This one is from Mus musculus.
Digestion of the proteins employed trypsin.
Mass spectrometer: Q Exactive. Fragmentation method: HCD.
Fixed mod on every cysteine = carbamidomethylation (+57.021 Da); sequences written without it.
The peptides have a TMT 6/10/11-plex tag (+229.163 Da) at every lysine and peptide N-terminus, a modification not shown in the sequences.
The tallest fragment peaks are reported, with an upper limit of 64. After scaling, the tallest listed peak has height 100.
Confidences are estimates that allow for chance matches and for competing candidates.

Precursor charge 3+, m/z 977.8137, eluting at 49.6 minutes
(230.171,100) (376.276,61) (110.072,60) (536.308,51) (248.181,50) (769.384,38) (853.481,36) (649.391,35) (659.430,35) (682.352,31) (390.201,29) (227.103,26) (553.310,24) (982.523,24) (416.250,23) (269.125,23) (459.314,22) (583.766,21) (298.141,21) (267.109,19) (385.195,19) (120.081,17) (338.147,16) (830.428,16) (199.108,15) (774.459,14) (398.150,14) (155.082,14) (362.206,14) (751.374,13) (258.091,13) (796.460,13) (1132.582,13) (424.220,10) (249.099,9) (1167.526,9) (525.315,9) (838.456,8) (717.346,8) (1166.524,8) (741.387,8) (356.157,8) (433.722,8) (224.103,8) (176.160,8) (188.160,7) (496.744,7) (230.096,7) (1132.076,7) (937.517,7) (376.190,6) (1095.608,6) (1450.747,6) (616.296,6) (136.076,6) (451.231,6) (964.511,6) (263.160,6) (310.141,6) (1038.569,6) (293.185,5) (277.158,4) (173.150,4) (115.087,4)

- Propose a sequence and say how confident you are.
  WHESPCGTPEAPGNSIEGFLCK
Assignment confidence: high, 99%

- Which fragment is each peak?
  110.072 imm(H)
120.081 imm(F)
155.082 PG internal
199.108 TP internal
227.103 PE internal
230.096 PC-CO internal
230.171 tag ion
249.099 HE-H2O internal
258.091 PC internal
267.109 HE internal
269.125 PGN internal
277.158 b2(2+)
298.141 PEA internal
356.157 PGNS internal
376.190 b4-H2O(2+)
376.276 y1
385.195 b4(2+)
416.250 b1
433.722 b5(2+)
525.315 a2
536.308 y2
553.310 b2
583.766 b8-H2O(2+)
649.391 y3
682.352 b3
741.387 a4
751.374 b4-H2O
769.384 b4
796.460 y4
853.481 y5
964.511 y6-H2O
982.523 y6
1095.608 y7
1166.524 b8-H2O
1167.526 b8-H2O iso1
1450.747 y11

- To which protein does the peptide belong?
  Complement component C1q receptor (Cd93, O89103), residues 159 to 180.

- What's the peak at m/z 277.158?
  You are looking at b2(2+) at m/z 277.158, which corresponds to the first 2 residues (WH), charge 2+.

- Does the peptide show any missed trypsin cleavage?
  No, none.

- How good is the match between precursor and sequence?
  theoretical_mz=977.8105; error=+3.3 ppm.